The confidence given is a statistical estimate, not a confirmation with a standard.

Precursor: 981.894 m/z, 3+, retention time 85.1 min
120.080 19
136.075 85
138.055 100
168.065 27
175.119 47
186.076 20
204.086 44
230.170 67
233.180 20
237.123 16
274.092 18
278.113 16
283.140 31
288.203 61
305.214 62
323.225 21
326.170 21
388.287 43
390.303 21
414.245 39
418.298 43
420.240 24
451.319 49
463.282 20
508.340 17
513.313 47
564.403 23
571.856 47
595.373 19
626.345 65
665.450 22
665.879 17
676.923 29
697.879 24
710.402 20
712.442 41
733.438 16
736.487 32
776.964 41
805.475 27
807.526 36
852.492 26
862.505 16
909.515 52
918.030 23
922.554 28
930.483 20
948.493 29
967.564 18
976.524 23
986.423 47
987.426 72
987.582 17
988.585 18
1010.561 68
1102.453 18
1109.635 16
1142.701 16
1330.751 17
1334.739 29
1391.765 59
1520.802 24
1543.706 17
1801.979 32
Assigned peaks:
136.08,immonium Y
175.12,y1+
283.14,int(GPQ)
305.21,whole tag
326.17,int(EVP)
390.30,a1+
414.25,y4+
418.30,b1+
513.31,y5+
571.86,b4++
676.92,b6++
710.40,b3+
712.44,b7++
776.96,b8++
805.48,b9++
852.49,y8+
909.52,y9+
918.03,b11++
967.56,b12++
1010.56,y10+
1109.64,y11+
1142.70,b4+
1334.74,y13+
1391.77,y14+
1520.80,y15+
1801.98,y18+
Leading candidate: [TMTpro]-IYEK[TMTpro]PLAEGPQVTGPIEVPAAR (0.99)
Modifications: a TMTpro tag on the N-terminus and a TMTpro tag on K4; Molecular formula: C122[13C]14H221N29[15N]4O38; Monoisotopic mass: 2942.6726 Da; Matched intensity: 45%; Bond coverage: 14 of 21; Source protein: Cysteine-rich protein 2 (CRIP2, P52943); Taxon: Homo sapiens; Neutral mass: 2942.660 Da; Residues the ladder does not order: Y2-E3, P5-L6, P10-Q11, P15-E17, P19-A21

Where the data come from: Sample from Homo sapiens. Proteins were digested with trypsin. Acquisition: HCD on Orbitrap Exploris 480.